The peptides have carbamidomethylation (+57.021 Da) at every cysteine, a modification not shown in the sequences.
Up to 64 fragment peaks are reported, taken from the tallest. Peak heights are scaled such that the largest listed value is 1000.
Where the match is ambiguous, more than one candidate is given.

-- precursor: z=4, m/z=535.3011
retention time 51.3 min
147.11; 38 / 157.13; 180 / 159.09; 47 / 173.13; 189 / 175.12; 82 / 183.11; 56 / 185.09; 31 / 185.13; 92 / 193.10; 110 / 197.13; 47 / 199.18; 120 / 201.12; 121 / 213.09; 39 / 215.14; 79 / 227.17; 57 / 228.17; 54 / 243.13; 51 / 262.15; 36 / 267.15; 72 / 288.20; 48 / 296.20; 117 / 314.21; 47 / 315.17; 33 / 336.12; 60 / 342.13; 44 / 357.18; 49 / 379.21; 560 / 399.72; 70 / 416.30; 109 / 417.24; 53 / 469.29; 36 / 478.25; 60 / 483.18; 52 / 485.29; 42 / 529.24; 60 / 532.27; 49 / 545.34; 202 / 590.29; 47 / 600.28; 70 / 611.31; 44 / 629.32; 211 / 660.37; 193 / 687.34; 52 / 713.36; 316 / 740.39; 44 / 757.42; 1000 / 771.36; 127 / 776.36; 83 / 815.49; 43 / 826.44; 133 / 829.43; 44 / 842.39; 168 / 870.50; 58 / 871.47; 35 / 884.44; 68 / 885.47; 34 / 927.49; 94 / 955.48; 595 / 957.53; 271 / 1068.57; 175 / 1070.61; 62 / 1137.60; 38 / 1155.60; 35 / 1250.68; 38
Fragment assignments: 147.11 = y1 +K, 416.30 = y3 +LR, 545.34 = y4 +E, 660.37 = y5 +D, 757.42 = y6 +P, 379.21 = y6(2+), 870.50 = y7 +I, 957.53 = y8 +S, 1070.61 = y9 +I, 185.13 = b2 +LA, 469.29 = b4 +QR, 713.36 = b6 +ED, 357.18 = b6(2+), 826.44 = b7 +L, 955.48 = b8 +E, 478.25 = b8(2+), 1068.57 = b9 +I, 740.39 = y6-NH3, 157.13 = a2, 927.49 = a8, 173.13 = IS-CO internal, 183.11 = IS-H2O internal, 185.09 = PD-CO internal, 199.18 = II-CO internal, 201.12 = IS internal, 213.09 = PD internal, 215.14 = LE-CO internal, 227.17 = II internal, 243.13 = LE internal, 296.20 = IIS-H2O internal, 314.21 = IIS internal, 342.13 = PDE internal, 529.24 = QRED internal, 611.31 = PDELR internal
Top candidate: LAQREDLEIISIPDELRK (confidence 99%)
Calculated mass: 2137.1743 Da
Mass error: +0.5 ppm
Explained intensity: 73%
Source protein: Uncharacterized protein (PTTT1_LOCUS6797, A0A8J9SZC6)
Position in protein: 58-75
Precursor neutral mass: 2137.175 Da
Residues the ladder does not order: L1-A2, Q3-R4, E5-D6, L16-R17

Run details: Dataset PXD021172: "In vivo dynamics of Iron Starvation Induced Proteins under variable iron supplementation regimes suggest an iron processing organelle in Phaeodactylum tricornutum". Sample species: Phaeodactylum tricornutum. Sample details: material: cells. The protease used was trypsin. The instrument was Q Exactive Plus.